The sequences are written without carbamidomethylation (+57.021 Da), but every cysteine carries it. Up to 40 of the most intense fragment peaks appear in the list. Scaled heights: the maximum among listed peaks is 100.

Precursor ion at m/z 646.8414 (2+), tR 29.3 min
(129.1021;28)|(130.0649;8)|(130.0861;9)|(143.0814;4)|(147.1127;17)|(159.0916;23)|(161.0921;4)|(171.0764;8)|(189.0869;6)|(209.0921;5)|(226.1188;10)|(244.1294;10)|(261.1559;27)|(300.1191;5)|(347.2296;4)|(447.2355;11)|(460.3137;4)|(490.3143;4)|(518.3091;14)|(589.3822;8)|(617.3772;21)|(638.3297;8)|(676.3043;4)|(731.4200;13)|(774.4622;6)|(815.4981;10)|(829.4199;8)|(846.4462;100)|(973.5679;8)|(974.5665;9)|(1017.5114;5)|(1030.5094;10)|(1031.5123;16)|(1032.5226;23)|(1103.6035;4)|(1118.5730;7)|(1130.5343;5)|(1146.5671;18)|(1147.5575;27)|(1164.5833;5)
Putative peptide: RTFLVNDWNK, 0.99
PTMs: none | Formula: C59H89N17O16 | Precursor error: +0.7 ppm | Explained intensity: 69% | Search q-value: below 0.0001 | Measured neutral mass: 1291.668 Da | Stretches of unproven order: R1-L4
Marked peaks: {"b7": 846.4462, "y1-H2O": 129.1021, "y2": 261.1559, "b8": 1032.5226, "imm W": 159.0916, "b5": 617.3772, "b9": 1146.5671, "y1": 147.1127, "b4": 518.3091, "b6": 731.4200, "y3": 447.2355, "y2-NH3": 244.1294, "y1-NH3": 130.0861, "precursor-NH3^2": 638.3297, "b7-NH3": 829.4199, "a5": 589.3822, "y9-H2O": 1118.5730, "y8-H2O": 1017.5114, "y5": 676.3043, "a4": 490.3143}
Apparently also in the isolation window: STEGTGIANLTVK (2+), giving b2 189.0869, y3 347.2296, y4 460.3137, y8 815.4981, y10 973.5679

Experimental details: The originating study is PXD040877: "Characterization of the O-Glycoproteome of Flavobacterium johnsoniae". Organism: Flavobacterium johnsoniae UW101. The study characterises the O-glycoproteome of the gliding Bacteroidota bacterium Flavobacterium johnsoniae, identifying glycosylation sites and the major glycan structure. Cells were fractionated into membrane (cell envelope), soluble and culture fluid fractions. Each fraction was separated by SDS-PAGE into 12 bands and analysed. Recorded for this sample: strain: UW101; extract: SDS-PAGE gel bands, trypsin digest. Digestion enzyme: trypsin. MS instrument: Orbitrap Fusion Lumos.